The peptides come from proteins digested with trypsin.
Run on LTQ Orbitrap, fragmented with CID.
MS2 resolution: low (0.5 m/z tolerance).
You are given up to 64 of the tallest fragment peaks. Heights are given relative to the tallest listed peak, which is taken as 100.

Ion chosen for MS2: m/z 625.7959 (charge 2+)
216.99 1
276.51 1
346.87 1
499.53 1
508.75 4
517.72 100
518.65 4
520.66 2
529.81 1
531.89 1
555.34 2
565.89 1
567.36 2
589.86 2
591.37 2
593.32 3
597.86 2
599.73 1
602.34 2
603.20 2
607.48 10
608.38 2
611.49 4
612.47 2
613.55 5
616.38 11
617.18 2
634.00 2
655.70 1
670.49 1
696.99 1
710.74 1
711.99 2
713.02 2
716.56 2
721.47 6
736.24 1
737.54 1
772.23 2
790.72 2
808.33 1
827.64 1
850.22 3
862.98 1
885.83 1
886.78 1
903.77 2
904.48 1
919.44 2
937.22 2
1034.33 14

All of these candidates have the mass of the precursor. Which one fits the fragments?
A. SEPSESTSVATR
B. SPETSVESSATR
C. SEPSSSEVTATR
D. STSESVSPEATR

Final answer: A, SEPSESTSVATR. Matched b and y ions stand at 12 for A, 4 for B, 8 for C and 5 for D.

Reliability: 99%
Peak assignments: {"y(10)-H2O^2+": 508.75, "y(10)^2+": 517.72, "precursor-H2O^2+": 616.38, "y(6)": 634.00, "y(8)": 850.22, "y(9)-H2O": 919.44, "y(9)": 937.22, "y(10)": 1034.33}